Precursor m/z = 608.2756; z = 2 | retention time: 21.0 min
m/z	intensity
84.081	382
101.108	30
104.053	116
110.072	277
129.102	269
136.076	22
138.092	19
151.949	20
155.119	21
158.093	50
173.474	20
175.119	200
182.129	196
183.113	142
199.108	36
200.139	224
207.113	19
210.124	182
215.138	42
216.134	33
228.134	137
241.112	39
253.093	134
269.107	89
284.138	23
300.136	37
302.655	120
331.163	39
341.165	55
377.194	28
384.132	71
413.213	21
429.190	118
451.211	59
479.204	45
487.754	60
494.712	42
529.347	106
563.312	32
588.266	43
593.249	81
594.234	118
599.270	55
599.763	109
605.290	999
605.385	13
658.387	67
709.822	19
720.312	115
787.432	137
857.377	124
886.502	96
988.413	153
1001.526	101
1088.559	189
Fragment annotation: y1 +R = 175.119 | y3 +AM = 377.194 | y5 +PM = 605.290 | y6 +D = 720.312 | y7 +H = 857.377 | y7²⁺ = 429.190 | y8 +M = 988.413 | y8²⁺ = 494.712 | b2 +QV = 228.134 | y1-NH3 = 158.093 | y5-NH3 = 588.266 | b2-H2O = 210.124 | b3-H2O = 341.165 | b4-NH3 = 479.204 | b5-H2O = 593.249 | b5-NH3 = 594.234 | a2 = 200.139 | parent-H2O²⁺ = 599.270 | parent-NH3²⁺ = 599.763 | internal-MH-CO = 241.112 | internal-HD = 253.093 | internal-MH = 269.107 | internal-PMA = 300.136 | internal-MHD = 384.132 | immonium M = 104.053 | immonium H = 110.072
First choice: QVMHDPMAMR, 99%
Chemical formula: C49H82N16O14S3
Monoisotopic mass: 1214.5359 Da
Error: +0.7 ppm
Explained intensity: 61%
Backbone bonds with an ion: 6 of 9
Residues whose order the peaks leave open: Q1-V2, P6-M7, A8-M9

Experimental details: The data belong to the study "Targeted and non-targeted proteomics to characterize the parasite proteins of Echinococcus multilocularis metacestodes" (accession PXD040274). Biological source: Echinococcus multilocularis. Sample details: material: metacestode vesicle tissue; method: nanoLC C18, Q Exactive, data-dependent label-free. enzyme=trypsin. Method used for fragmentation: HCD.